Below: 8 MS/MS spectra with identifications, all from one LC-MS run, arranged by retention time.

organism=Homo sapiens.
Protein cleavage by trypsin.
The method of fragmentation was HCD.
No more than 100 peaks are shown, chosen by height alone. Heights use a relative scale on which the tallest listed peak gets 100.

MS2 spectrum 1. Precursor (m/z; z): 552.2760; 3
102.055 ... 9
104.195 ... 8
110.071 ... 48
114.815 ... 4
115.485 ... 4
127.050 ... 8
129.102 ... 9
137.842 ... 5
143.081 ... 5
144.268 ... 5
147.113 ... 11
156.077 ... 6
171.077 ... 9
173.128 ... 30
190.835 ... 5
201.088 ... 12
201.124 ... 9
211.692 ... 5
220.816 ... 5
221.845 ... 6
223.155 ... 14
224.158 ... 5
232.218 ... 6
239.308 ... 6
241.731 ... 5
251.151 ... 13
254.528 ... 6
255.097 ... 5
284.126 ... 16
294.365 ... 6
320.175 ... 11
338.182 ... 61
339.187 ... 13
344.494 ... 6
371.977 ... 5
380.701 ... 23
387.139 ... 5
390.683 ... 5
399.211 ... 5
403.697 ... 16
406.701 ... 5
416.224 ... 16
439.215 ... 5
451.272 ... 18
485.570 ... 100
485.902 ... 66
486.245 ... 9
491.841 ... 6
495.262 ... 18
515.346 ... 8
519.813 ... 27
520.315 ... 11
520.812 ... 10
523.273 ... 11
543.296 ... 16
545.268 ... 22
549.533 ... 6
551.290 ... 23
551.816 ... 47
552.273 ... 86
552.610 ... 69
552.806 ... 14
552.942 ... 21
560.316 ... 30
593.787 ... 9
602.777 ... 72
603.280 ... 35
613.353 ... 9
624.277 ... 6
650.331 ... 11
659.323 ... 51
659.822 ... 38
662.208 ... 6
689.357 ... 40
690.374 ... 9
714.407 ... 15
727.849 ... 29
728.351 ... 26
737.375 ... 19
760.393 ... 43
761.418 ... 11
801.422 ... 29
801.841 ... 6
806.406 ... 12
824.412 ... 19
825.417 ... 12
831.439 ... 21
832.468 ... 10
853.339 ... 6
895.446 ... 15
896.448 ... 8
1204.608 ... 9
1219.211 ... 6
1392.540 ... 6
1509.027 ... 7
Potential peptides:
1. SLHIN[Deamidated]GGGSAAEQREK [0.99]
Peaks accounted for:
102.055 → Imm-E
110.071 → Imm-H
129.102 → y1-H2O
143.081 → int AA
147.113 → y1
173.128 → a2
201.088 → int AE
201.124 → b2
223.155 → int LH-CO
224.158 → int LH-CO 13C
251.151 → int LH
320.175 → b3-H2O
338.182 → b3
339.187 → b3 13C
380.701 → y6^2+
403.697 → b9-H2O^2+
416.224 → y7^2+
439.215 → b10-H2O^2+
451.272 → b4
485.570 → y14^3+
485.902 → y14^3+ 13C
543.296 → y4-NH3
545.268 → y11^2+
552.273 → p^3+
552.610 → p^3+ 13C
552.942 → p^3+ 13C2
560.316 → y4
602.777 → y12^2+
603.280 → y12^2+ 13C
659.323 → y13^2+
659.822 → y13^2+ 13C
689.357 → y5
727.849 → y14^2+
728.351 → y14^2+ 13C
760.393 → y6
831.439 → y7

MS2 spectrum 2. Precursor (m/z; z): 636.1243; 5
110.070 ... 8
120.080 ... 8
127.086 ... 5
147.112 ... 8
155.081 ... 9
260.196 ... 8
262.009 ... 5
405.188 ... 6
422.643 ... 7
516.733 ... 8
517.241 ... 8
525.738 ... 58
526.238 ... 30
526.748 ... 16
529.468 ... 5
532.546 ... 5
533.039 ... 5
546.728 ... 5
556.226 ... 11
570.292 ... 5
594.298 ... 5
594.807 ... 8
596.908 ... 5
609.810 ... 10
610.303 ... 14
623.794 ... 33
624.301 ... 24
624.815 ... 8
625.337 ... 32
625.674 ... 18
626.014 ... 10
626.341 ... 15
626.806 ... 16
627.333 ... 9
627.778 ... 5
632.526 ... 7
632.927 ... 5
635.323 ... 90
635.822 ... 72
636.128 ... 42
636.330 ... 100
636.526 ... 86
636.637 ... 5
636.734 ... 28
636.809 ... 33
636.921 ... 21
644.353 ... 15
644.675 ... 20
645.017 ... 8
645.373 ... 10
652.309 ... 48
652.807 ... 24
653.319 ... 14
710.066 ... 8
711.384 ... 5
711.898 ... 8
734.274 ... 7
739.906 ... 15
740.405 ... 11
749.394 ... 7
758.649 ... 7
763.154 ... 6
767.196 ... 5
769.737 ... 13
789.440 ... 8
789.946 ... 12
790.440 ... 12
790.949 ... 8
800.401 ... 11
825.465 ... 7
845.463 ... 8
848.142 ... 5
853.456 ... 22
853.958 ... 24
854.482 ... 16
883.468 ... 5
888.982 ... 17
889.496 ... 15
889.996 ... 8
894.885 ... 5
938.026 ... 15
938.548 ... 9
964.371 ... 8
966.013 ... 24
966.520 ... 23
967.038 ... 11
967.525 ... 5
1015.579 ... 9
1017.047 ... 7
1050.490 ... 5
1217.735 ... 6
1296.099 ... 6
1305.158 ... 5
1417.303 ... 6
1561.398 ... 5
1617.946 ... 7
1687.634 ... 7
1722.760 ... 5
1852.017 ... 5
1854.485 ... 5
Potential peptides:
1. HGNRGETGPSGPVGPAGAVGPRGPSGPQGIRGDK [0.90]
Peaks accounted for:
110.070 → Imm-H
147.112 → y1
405.188 → b8^2+
516.733 → b11-H2O^2+
525.738 → b11^2+
526.238 → b11^2+ 13C
623.794 → b13^2+
624.301 → b13^2+ 13C
625.337 → y20^3+
625.674 → y20^3+ 13C
626.014 → y20^3+ 13C2
632.526 → p-H2O^5+
636.128 → p^5+
636.330 → p^5+ 13C
636.526 → p^5+ 13C2
644.353 → y21^3+
645.373 → y6
652.309 → b14^2+
652.807 → b14^2+ 13C
711.384 → y14^2+
739.906 → y15^2+
740.405 → y15^2+ 13C
789.440 → y16^2+
789.946 → y16^2+ 13C
800.401 → b18^2+
853.456 → y18^2+
853.958 → y18^2+ 13C
888.982 → y19^2+
966.013 → y21^2+
966.520 → y21^2+ 13C
1050.490 → b11

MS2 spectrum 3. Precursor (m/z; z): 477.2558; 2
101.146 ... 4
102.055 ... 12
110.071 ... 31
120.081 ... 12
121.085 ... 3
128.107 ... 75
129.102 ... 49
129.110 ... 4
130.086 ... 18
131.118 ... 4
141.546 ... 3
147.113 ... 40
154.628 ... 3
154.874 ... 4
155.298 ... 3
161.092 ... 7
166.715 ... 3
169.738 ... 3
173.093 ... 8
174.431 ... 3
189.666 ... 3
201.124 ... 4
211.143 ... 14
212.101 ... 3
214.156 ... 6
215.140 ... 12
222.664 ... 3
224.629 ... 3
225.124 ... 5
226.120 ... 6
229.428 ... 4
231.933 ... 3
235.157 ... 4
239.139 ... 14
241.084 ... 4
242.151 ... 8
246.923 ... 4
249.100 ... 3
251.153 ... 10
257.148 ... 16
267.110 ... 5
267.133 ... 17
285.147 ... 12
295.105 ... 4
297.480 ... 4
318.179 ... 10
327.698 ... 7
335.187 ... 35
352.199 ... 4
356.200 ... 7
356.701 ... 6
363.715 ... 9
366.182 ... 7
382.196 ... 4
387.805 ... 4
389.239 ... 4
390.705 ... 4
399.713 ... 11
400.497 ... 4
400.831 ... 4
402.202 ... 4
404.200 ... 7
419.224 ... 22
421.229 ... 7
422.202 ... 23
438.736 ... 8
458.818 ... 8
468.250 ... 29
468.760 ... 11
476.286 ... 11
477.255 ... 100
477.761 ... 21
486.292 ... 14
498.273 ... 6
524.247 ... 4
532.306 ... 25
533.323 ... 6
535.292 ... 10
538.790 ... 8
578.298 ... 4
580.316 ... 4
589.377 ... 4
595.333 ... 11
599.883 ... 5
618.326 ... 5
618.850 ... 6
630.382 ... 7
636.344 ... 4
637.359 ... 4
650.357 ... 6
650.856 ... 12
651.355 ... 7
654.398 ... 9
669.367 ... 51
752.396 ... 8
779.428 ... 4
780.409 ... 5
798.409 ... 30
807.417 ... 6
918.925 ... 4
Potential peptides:
1. [Acetyl]-LEHLTGNK [0.99]
Peaks accounted for:
102.055 → Imm-E
110.071 → Imm-H
128.107 → a1
129.102 → y1-H2O
129.110 → a1 13C
130.086 → y1-NH3
147.113 → y1
215.140 → int LT
249.100 → int EH-H2O
257.148 → a2
267.110 → int EH
267.133 → b2-H2O
285.147 → b2
318.179 → y3
335.187 → y6^2+
352.199 → int HLT
390.705 → y7-H2O^2+
399.713 → y7^2+
402.202 → y4-NH3
404.200 → b7^2+
419.224 → y4
422.202 → b3
468.250 → p-H2O^2+
477.255 → p^2+
477.761 → p^2+ 13C
532.306 → y5
535.292 → b4
618.326 → b5-H2O
636.344 → b5
669.367 → y6
780.409 → y7-H2O
798.409 → y7

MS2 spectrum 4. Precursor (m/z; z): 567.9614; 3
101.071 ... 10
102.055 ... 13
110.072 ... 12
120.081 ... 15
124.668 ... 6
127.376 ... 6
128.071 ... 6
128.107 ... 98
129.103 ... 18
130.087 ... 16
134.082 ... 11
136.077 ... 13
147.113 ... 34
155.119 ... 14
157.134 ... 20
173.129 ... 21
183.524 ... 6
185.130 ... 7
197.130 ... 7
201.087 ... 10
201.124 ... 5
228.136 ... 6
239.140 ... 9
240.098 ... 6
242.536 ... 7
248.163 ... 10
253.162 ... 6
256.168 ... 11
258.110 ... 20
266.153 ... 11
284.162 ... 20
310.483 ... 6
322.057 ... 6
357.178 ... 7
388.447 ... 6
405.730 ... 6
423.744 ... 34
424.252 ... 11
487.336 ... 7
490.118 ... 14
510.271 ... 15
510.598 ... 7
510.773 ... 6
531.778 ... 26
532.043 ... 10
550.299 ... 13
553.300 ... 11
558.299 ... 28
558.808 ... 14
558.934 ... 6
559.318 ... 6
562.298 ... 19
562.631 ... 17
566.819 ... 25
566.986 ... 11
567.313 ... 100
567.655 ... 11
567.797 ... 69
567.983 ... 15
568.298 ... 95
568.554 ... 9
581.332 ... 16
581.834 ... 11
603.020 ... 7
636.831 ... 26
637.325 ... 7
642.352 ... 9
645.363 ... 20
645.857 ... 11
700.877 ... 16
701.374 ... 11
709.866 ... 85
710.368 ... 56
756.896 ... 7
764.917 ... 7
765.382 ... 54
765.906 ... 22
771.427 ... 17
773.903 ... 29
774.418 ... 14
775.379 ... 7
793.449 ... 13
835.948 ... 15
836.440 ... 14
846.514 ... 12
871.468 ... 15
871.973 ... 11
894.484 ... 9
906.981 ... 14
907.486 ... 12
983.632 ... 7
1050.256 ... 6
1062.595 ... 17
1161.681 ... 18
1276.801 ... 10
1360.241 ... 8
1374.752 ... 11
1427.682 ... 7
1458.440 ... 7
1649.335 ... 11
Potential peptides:
1. [Acetyl]-LQEQVTDLRSQNTK [0.90]
Peaks accounted for:
101.071 → Imm-Q
102.055 → Imm-E
128.107 → a1
129.103 → y1-H2O
130.087 → y1-NH3
147.113 → y1
248.163 → y2
256.168 → a2
266.153 → b2-H2O
284.162 → b2
357.178 → int EQV
423.744 → y7^2+
531.778 → y9^2+
562.298 → p-NH3^3+
562.631 → p-NH3^3+ 13C
636.831 → y11-NH3^2+
709.866 → y12^2+
710.368 → y12^2+ 13C
765.382 → y13-NH3^2+
773.903 → y13^2+

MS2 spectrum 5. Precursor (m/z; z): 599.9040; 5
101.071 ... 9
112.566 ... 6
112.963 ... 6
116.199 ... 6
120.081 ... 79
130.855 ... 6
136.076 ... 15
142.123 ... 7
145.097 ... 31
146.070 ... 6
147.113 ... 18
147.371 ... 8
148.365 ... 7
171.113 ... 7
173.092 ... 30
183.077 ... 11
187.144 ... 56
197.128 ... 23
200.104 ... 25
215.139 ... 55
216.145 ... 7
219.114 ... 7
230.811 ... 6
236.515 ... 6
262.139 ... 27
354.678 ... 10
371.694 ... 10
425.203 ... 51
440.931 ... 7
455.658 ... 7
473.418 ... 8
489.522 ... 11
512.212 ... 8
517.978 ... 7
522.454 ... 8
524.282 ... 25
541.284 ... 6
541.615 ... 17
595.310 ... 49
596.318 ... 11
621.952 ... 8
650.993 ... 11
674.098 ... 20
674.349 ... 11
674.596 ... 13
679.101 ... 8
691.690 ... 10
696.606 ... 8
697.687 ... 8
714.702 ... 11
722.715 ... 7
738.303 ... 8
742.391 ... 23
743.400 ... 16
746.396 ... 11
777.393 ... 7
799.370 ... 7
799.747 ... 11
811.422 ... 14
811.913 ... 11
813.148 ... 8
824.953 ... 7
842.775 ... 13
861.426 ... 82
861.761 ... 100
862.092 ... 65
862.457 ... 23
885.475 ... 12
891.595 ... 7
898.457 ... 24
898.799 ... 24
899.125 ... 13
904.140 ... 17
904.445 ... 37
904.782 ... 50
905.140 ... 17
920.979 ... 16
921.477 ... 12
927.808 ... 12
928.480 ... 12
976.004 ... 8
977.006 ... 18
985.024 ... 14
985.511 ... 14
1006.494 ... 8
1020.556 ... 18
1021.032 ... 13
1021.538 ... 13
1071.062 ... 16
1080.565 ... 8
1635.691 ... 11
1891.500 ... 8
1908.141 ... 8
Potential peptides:
1. ITAQGQYELRVDLRDHGETAFAVYDK [0.90]
Peaks accounted for:
101.071 → Imm-Q
120.081 → Imm-F
136.076 → Imm-Y
145.097 → int TA-CO
147.113 → y1
171.113 → int AV
173.092 → int TA
187.144 → a2
197.128 → b2-H2O
200.104 → int AQ
215.139 → b2
219.114 → int AF
262.139 → y2
371.694 → y6^2+
425.203 → y3
524.282 → y4
595.310 → y5
596.318 → y5 13C
742.391 → y6
743.400 → y6 13C
799.747 → y20^3+
861.426 → y22^3+
861.761 → y22^3+ 13C
862.092 → y22^3+ 13C2
927.808 → y24^3+
977.006 → b17^2+

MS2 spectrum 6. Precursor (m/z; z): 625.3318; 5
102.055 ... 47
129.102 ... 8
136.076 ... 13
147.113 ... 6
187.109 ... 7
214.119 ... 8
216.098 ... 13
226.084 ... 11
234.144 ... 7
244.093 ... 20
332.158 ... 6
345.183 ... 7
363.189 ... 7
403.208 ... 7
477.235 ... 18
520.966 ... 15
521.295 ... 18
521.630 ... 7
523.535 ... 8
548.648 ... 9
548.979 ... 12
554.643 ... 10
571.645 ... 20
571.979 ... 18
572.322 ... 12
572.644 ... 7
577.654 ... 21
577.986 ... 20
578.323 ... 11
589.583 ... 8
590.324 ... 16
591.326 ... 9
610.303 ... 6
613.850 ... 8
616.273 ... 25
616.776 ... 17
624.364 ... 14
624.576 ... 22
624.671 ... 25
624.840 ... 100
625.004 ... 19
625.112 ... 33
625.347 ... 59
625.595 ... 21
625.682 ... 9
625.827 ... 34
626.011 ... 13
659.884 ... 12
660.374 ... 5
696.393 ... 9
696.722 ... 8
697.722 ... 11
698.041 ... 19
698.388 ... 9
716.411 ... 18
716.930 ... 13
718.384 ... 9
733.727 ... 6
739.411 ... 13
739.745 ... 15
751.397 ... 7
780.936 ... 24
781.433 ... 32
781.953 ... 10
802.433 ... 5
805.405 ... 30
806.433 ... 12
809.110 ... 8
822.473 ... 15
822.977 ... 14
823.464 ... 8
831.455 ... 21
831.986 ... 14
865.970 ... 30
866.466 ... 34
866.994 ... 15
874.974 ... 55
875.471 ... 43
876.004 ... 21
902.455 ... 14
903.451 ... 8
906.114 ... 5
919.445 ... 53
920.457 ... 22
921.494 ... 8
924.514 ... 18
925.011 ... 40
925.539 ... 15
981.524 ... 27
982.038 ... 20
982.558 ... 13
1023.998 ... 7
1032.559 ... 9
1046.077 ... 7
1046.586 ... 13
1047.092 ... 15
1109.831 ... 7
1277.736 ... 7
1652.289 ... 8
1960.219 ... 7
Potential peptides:
1. AHLRAAQDRVLSLETSVNELNSQLNESK [0.99]
Peaks accounted for:
102.055 → Imm-E
129.102 → y1-H2O
147.113 → y1
234.144 → y2
345.183 → y3-H2O
363.189 → y3
403.208 → y7^2+
477.235 → y4
520.966 → b14^3+
554.643 → b15^3+
590.324 → y5
591.326 → y5 13C
659.884 → b12^2+
716.411 → b13^2+
718.384 → y6
780.936 → b14^2+
781.433 → b14^2+ 13C
802.433 → b22^3+
805.405 → y7
831.455 → b15^2+
865.970 → b16-H2O^2+
866.466 → b16-H2O^2+ 13C
874.974 → b16^2+
875.471 → b16^2+ 13C
919.445 → y8
920.457 → y8 13C
924.514 → b17^2+
981.524 → b18^2+

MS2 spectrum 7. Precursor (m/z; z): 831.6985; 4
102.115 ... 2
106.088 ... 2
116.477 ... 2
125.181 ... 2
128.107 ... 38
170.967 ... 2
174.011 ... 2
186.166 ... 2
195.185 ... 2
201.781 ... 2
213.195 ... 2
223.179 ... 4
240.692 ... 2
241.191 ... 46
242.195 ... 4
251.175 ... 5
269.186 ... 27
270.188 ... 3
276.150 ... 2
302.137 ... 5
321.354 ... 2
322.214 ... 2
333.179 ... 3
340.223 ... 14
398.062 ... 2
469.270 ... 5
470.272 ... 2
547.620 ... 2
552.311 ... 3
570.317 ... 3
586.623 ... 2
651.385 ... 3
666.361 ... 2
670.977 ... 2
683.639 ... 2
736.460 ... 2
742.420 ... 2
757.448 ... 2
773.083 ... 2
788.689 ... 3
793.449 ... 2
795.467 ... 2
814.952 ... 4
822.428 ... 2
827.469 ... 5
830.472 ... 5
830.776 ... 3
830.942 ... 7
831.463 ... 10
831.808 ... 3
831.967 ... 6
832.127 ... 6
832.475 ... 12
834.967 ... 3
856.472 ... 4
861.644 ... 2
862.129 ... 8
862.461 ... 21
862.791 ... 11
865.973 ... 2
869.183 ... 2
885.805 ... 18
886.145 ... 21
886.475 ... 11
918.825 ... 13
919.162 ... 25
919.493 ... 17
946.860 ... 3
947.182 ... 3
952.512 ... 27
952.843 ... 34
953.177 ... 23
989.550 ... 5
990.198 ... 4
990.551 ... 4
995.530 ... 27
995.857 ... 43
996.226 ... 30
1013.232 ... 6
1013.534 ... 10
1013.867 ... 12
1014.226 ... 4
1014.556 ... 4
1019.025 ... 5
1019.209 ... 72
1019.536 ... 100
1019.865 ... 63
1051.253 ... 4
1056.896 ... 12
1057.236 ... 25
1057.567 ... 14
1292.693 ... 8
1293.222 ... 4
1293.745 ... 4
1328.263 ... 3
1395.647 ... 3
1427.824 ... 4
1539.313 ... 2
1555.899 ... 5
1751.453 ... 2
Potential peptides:
1. [Acetyl]-LLAETVAPAVRGSNPHLQTFTFTRVELGEK [0.90]
Peaks accounted for:
128.107 → a1
241.191 → a2
242.195 → a2 13C
251.175 → b2-H2O
269.186 → b2
270.188 → b2 13C
302.137 → int AET
322.214 → b3-H2O
333.179 → y3
340.223 → b3
469.270 → b4
470.272 → b4 13C
552.311 → b5-H2O
570.317 → b5
651.385 → b6-H2O
773.083 → y20^3+
834.967 → y14^2+
862.129 → y23^3+
862.461 → y23^3+ 13C
862.791 → y23^3+ 13C2
885.805 → y24^3+
886.145 → y24^3+ 13C
886.475 → y24^3+ 13C2
918.825 → y25^3+
919.162 → y25^3+ 13C
919.493 → y25^3+ 13C2
952.512 → y26^3+
952.843 → y26^3+ 13C
953.177 → y26^3+ 13C2
989.550 → b10-H2O
990.551 → b10-H2O 13C
995.530 → y27^3+
995.857 → y27^3+ 13C
1019.209 → y28^3+
1019.536 → y28^3+ 13C
1019.865 → y28^3+ 13C2
1056.896 → y29^3+
1057.236 → y29^3+ 13C
1057.567 → y29^3+ 13C2
1292.693 → y23^2+

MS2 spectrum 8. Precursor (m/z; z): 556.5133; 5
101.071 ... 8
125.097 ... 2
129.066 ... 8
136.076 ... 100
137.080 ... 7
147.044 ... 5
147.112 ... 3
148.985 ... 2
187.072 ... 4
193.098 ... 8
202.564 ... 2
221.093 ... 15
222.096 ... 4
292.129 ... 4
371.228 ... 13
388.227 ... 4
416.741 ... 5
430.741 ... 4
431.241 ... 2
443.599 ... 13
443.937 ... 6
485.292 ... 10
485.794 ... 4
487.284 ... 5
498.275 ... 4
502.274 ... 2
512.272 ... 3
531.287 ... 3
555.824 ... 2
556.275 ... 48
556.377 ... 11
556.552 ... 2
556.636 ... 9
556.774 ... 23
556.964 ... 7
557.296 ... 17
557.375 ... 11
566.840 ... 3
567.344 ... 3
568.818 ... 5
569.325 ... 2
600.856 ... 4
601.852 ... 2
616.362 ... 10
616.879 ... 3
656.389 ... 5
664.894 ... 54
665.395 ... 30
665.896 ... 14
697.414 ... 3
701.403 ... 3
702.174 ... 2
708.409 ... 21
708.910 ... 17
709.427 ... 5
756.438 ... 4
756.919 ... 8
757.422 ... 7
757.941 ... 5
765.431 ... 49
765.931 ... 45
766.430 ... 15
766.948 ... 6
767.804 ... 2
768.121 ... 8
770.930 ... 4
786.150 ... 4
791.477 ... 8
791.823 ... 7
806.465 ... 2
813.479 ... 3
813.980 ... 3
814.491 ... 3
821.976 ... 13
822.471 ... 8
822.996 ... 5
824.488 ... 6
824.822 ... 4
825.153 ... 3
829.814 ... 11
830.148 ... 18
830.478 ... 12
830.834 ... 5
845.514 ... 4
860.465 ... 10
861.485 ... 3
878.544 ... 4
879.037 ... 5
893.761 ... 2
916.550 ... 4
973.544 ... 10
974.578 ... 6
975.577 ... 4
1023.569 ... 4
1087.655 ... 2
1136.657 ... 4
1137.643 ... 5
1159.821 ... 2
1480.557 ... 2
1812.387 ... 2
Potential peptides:
1. YGADALRLYLINSPVVRAENLRFK [0.99]
Peaks accounted for:
101.071 → int GA-CO
129.066 → int GA
136.076 → Imm-Y
137.080 → Imm-Y 13C
147.112 → y1
187.072 → int AD
193.098 → a2
221.093 → b2
222.096 → b2 13C
292.129 → b3
430.741 → b8^2+
431.241 → b8^2+ 13C
443.599 → y11^3+
443.937 → y11^3+ 13C
512.272 → b9^2+
566.840 → y9^2+
567.344 → y9^2+ 13C
568.818 → b10^2+
569.325 → b10^2+ 13C
616.362 → y10^2+
656.389 → y11-NH3^2+
664.894 → y11^2+
665.395 → y11^2+ 13C
665.896 → y11^2+ 13C2
708.409 → y12^2+
708.910 → y12^2+ 13C
756.438 → y13-H2O^2+
756.919 → y13-NH3^2+
757.422 → y13-NH3^2+ 13C
765.431 → y13^2+
765.931 → y13^2+ 13C
766.430 → y13^2+ 13C2
767.804 → y19^3+
791.477 → y20^3+
806.465 → y6
813.479 → y14-NH3^2+
813.980 → y14-NH3^2+ 13C
821.976 → y14^2+
822.471 → y14^2+ 13C
829.814 → y21^3+
830.148 → y21^3+ 13C
830.478 → y21^3+ 13C2
860.465 → b8